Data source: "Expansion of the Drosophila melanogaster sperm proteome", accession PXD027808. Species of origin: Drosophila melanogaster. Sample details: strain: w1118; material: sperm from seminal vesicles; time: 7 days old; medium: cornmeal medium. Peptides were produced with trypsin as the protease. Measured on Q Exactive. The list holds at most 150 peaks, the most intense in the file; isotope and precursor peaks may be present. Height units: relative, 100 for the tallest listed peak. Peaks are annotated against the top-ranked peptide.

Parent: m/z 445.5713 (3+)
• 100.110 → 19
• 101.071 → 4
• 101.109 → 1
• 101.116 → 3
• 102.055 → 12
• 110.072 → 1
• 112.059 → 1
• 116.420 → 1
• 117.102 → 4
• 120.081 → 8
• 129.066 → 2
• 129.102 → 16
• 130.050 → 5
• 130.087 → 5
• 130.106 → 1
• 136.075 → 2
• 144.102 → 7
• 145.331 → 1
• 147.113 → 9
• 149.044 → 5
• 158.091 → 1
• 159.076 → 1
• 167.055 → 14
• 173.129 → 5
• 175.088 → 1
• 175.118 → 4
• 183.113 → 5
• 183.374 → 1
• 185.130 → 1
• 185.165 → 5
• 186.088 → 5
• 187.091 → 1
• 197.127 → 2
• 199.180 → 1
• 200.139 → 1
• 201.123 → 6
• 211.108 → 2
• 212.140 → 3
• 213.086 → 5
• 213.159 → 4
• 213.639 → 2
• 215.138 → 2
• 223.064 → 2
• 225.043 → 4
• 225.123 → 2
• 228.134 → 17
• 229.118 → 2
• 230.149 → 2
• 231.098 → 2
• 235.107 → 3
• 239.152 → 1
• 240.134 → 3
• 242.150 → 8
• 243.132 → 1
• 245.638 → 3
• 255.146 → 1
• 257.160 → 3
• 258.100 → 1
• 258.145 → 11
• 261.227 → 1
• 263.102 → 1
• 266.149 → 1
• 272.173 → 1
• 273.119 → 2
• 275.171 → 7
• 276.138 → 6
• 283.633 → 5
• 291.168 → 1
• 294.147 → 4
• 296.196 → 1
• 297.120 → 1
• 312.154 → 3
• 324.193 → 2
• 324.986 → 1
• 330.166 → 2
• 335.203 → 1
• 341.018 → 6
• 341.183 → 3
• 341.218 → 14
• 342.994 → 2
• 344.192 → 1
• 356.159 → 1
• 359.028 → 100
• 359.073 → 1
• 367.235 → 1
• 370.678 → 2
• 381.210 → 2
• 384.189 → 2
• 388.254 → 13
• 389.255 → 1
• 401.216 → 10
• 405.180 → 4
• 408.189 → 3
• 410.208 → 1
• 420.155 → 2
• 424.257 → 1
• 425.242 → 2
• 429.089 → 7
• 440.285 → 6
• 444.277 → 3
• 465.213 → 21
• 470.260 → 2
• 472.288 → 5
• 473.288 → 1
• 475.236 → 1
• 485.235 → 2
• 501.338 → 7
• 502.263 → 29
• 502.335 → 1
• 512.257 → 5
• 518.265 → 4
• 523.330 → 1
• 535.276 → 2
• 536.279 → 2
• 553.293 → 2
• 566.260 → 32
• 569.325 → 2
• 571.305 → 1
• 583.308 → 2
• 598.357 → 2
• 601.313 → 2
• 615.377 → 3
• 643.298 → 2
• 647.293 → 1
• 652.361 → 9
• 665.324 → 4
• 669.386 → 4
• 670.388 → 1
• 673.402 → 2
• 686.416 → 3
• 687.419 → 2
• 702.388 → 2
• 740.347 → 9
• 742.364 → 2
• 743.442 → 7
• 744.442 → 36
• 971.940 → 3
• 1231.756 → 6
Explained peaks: 101.071 [immonium Q], 102.055 [immonium E], 129.102 [y1-H2O], 130.087 [y1-NH3], 130.106 [y1-H2O iso1], 147.113 [y1], 200.139 [a2], 211.108 [b2-NH3], 228.134 [b2], 230.149 [y2-CH4SO], 240.134 [int. VTG-H2O], 258.145 [int. VTG], 273.119 [int. TGN], 283.633 [y5++], 294.147 [y2], 312.154 [int. VET-H2O], 324.193 [b3-NH3], 330.166 [int. VET], 341.218 [b3], 344.192 [y3-CH4SO], 401.216 [y4-CH4SO], 408.189 [y3], 420.155 [int. TGNM(+15.99)], 440.285 [b4], 465.213 [y4], 470.260 [int. QLVE], 502.263 [y5-CH4SO], 566.260 [y5], 569.325 [b5], 652.361 [b6-H2O], 665.324 [y6]
Best candidate: VQLVETVTGNM(+15.99)K (prob. 0.99)
Modified residues: oxidation on M11; Elemental formula: C56H99N15O20S; Theoretical neutral mass: 1333.6912 Da; Matched intensity: 34%; Bond coverage: 10 of 11; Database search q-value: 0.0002; Species: Drosophila melanogaster; Neutral mass: 1333.692 Da
Probable second peptide in the scan: M(+15.99)KELEANLLQK (3+, m/z 444.91): 275.171 [y2], 276.138 [b2], 388.254 [y3], 405.180 [b3], 501.338 [y4], 518.265 [b4], 615.377 [y5], 686.416 [y6]